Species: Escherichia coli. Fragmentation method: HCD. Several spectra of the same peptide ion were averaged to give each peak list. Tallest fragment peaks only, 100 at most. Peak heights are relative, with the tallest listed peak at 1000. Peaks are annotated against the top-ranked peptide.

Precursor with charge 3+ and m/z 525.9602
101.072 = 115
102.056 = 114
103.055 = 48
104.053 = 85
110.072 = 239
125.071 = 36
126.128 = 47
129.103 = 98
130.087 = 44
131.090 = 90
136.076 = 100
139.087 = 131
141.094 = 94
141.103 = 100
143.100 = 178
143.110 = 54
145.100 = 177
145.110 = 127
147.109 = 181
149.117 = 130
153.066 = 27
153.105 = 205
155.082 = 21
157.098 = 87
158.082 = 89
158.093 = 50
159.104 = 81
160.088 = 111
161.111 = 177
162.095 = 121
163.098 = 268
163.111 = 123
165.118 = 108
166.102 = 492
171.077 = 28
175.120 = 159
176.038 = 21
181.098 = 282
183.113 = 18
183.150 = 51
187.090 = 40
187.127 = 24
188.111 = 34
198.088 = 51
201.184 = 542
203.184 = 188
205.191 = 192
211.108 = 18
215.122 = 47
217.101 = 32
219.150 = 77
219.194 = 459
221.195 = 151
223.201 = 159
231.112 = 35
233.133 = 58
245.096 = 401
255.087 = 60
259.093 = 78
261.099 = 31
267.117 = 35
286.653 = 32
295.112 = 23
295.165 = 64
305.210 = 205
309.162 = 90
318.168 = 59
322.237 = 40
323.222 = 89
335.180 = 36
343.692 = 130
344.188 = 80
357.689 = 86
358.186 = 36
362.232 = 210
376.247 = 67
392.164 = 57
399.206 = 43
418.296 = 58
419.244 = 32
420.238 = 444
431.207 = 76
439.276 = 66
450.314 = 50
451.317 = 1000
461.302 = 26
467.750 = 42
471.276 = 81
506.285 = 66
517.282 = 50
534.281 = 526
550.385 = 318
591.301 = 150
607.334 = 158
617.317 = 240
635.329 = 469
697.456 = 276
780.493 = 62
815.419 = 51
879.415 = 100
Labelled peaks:
m/z 104.053: imm(M)
m/z 305.210: cleaved tag
m/z 392.164: int PM[+15.9949]F
m/z 420.238: b1
m/z 439.276: y5-CH4SO(2+)
m/z 451.317: y1
m/z 471.276: y5(2+)
m/z 506.285: a2
m/z 534.281: b2
m/z 550.385: y2
m/z 607.334: a3
m/z 617.317: b3-H2O
m/z 635.329: b3
m/z 697.456: y3
m/z 780.493: y4-CH4SO
m/z 815.419: b5-CH4SO
m/z 879.415: b5
What it could be:
#1 [+304.2054]-DNTPM[+15.9949]FVK[+304.2054] (prob. 0.99)
Mods: an iTRAQ 8-plex tag on the N-terminus, oxidation on M5 and an iTRAQ 8-plex tag on K8
Explained intensity: 32%
Protein: Glyceraldehyde-3-phosphate dehydrogenase A (gapA, P0A9B2)
Organism: Escherichia coli
Order not fixed by the main ion series: P4-M5